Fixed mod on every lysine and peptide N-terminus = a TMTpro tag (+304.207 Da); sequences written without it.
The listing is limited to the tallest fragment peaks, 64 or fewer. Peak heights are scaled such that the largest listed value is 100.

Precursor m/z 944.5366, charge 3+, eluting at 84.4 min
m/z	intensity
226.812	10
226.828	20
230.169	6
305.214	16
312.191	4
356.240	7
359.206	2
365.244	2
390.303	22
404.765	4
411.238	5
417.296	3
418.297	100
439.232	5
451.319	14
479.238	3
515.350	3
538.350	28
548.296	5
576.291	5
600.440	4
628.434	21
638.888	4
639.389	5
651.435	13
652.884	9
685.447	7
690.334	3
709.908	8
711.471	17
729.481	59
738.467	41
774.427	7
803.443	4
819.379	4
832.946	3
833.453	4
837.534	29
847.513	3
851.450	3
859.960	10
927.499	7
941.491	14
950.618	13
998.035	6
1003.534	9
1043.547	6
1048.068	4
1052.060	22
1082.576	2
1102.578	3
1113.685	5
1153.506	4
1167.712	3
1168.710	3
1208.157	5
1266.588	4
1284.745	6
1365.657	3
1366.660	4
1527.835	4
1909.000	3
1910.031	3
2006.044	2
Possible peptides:
* LPITPPPFHNEGNYIVSLSK 0.99
Mods: only the fixed ones; Elemental formula: C120[13C]14H209N27[15N]4O35; Monoisotopic mass: 2830.5878 Da; Mass error: +0.0 ppm; Intensity explained: 81%; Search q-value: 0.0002; Organism: Bdellovibrio bacteriovorus; Residues whose order the peaks leave open: P7-F8, G12-N13
Peak labels:
305.214 intact tag
312.191 internal PIT
390.303 a1
418.297 b1
439.232 internal PPPF
451.319 y1
479.238 internal PPFH
515.350 b2
538.350 y2
576.291 internal PPPFH
600.440 a3
628.434 b3
651.435 y3
652.884 b9(2+)
690.334 internal PPPFHN
709.908 b10(2+)
711.471 b4-18
729.481 b4
738.467 y4
774.427 b11(2+)
832.946 y12(2+)
833.453 y12(2+) iso1
837.534 y5
851.450 b13-17(2+)
859.960 b13(2+)
941.491 b14(2+)
950.618 y6
998.035 b15(2+)
1003.534 y15(2+)
1043.547 y16-17(2+)
1052.060 y16(2+)
1082.576 b17-17(2+)
1102.578 y17(2+)
1113.685 y7
1167.712 b8
1168.710 b8 iso1
1284.745 y9
1527.835 y11
1909.000 y14
2006.044 y15

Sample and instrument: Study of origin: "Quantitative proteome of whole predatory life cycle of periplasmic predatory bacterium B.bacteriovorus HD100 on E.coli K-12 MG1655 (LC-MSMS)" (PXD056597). Biological source: Bdellovibrio bacteriovorus HD100. Enzyme used for proteolysis: trypsin. The peptides were measured on Orbitrap Fusion Lumos.